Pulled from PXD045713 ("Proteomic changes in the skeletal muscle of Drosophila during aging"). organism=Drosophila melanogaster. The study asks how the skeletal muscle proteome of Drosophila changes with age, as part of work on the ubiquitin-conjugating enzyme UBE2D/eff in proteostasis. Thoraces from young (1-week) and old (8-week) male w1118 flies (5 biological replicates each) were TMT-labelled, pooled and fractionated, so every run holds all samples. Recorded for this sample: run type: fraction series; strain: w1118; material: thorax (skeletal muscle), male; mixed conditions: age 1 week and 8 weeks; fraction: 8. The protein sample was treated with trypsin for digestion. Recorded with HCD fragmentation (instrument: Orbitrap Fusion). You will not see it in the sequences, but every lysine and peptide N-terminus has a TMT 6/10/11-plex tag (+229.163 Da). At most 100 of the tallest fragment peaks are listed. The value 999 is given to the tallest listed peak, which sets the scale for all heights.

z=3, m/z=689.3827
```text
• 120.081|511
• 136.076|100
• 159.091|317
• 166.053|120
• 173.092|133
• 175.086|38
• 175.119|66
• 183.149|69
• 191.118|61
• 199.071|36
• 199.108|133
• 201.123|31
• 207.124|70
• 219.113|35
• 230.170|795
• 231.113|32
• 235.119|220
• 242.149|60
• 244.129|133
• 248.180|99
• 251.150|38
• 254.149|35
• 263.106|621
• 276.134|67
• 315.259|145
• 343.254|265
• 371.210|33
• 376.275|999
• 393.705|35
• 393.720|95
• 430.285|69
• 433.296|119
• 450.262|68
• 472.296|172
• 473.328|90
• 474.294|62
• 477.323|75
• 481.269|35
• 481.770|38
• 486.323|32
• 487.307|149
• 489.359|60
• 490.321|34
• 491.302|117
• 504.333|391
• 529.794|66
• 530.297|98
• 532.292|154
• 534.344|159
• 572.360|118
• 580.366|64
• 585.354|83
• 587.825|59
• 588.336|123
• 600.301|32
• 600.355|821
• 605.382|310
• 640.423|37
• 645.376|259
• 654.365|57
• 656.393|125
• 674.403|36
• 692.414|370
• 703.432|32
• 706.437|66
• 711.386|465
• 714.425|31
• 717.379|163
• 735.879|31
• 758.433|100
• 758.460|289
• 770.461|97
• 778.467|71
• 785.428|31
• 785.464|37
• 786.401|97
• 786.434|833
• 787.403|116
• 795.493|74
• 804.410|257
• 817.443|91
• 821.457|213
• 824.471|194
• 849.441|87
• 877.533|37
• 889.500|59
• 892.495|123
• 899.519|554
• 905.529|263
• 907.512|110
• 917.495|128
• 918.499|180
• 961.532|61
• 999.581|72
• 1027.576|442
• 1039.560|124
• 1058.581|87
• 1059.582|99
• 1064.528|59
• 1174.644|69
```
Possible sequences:
#1 LEQWLQFAESTQK (prob. 99%)
Mods: only the fixed ones
Theoretical neutral mass: 2065.1250 Da
Precursor mass error: +0.6 ppm
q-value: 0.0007
From protein: Muscle-specific protein 300 kDa (Msp300, M9MRD1)
Position in protein: 12011-12023
Observed mass: 2065.126 Da
Stretches of unproven order: none
What each peak is: 120.081 imm F, 159.091 imm W, 191.118 int FA-CO, 219.113 int FA, 230.170 whole tag, 242.149 int LQ, 276.134 int QF, 315.259 a1, 343.254 b1, 376.275 y1, 472.296 b2, 486.323 y2-H2O, 487.307 y2-NH3, 504.333 y2, 572.360 a3, 600.355 b3, 605.382 y3, 674.403 y4-H2O, 692.414 y4, 758.433 a4, 786.434 b4, 821.457 y5, 892.495 y6, 899.519 b5, 999.581 a6, 1027.576 b6, 1039.560 y7, 1174.644 b7